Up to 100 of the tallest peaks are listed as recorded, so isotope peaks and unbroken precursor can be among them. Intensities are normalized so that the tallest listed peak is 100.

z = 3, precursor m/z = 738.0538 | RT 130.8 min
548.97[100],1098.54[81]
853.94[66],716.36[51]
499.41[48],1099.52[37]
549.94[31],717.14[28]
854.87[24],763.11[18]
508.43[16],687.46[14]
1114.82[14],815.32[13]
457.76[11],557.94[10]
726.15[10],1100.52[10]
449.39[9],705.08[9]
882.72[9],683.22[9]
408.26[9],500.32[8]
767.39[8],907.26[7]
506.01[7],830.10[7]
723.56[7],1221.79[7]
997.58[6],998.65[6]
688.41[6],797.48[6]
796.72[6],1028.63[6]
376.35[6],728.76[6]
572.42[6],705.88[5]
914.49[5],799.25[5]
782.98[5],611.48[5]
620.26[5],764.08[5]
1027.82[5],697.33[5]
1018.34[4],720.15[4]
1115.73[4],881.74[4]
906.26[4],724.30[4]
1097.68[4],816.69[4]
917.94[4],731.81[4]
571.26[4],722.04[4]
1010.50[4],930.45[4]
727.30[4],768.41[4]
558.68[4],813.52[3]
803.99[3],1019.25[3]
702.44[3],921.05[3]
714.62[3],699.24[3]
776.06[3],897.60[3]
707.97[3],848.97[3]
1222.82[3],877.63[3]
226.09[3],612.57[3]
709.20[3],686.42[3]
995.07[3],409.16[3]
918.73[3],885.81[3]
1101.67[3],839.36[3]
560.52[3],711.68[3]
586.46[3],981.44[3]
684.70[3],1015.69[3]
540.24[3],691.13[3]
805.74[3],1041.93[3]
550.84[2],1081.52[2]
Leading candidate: [TMT6plex]-TVTNAVVTVPAYFNDSQ[Deamidated]R (confidence 60%) / [TMT6plex]-TVTNAVVTVPAYFN[Deamidated]DSQR (confidence 35%)
From protein: Heat shock cognate 71 kDa protein (HSPA8, P11142) | Location: 138-155 | Taxon: Homo sapiens | Neutral mass: 2211.140 Da
Interpreted peaks under the best match: 620.26 y5, 767.39 y6, 930.45 y7, 1098.54 y9, 716.36 b5, 815.32 b6, 408.26 b6^2, 914.49 b7, 457.76 b7^2, 1015.69 b8, 508.43 b8^2, 1114.82 b9, 557.94 b9^2, 853.94 b14^2, 548.97 b9-H2O^2, 768.41 y6 13C, 1099.52 y9 13C, 1115.73 b9 13C

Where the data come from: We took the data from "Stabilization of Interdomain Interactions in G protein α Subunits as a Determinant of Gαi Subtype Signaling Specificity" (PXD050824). Source species: Homo sapiens. Proximity-labeling proteomics compared the interaction partners of the closely related G protein subunits Gαi1 and Gαi2 to explain why Gαi1 engages targets such as PDZ-RhoGEF more strongly. Labeled proteins were digested on bead, multiplexed with TMT 11-plex and fractionated, so each run mixes all conditions. The peptides come from proteins digested with trypsin. The instrument was Orbitrap Fusion, and the fragmentation method was CID. Fragment masses are of low resolution, good to about 0.5 m/z.